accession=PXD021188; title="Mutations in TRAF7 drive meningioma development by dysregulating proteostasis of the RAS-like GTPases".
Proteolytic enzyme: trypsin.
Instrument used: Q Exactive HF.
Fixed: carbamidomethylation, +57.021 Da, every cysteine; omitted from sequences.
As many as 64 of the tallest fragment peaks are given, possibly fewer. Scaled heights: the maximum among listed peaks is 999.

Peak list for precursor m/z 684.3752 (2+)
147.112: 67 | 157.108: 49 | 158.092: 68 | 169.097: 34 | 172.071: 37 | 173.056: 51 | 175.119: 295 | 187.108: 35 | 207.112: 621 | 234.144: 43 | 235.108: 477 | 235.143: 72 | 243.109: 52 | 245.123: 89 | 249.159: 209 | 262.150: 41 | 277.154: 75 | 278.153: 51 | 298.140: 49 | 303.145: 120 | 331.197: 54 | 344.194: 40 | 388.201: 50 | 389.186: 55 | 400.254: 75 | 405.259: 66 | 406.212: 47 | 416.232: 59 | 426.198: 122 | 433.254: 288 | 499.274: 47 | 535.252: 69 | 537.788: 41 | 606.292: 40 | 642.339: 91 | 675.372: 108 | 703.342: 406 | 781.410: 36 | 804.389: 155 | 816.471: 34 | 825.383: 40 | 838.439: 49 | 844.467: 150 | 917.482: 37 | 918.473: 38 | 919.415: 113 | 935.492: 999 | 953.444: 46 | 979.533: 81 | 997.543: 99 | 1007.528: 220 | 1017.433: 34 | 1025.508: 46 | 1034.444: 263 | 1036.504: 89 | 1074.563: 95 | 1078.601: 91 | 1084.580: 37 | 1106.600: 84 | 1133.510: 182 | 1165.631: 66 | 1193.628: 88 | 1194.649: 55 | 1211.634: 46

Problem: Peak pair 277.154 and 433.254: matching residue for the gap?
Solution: That is a gap of 156.100, so it matches arginine (R) (residue mass 156.101).

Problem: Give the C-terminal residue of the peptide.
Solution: Arginine, symbol R.

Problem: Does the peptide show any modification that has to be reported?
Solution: None to report.

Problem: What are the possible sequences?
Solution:
1) LYRPGSVAYVSR 0.99

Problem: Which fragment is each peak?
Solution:
935.492,y9
207.112,AY-28 internal
235.108,AY internal
175.119,y1
433.254,b3
1007.528,b9
249.159,a2
844.467,b8
675.372,precursor-18^2
1074.563,y10-17
1078.601,a10
245.123,y2-17
1193.628,b11
1106.600,b10
979.533,a9
277.154,b2
158.092,y1-17
1165.631,a11
405.259,a3
416.232,b3-17
157.108,y1-18
838.439,y8
262.150,y2
537.788,y10-17^2
344.194,y3-17
918.473,y9-17
917.482,y9-18
187.108,SV internal
169.097,SV-18 internal
816.471,a8

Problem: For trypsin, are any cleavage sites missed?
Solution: None were missed.

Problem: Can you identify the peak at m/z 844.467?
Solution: The peak at m/z 844.467 is the ion b8, which here means the first 8 residues (LYRPGSVA), charge 1+.

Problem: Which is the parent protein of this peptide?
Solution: ATP-citrate synthase (ACLY, P53396), residues 651 to 662.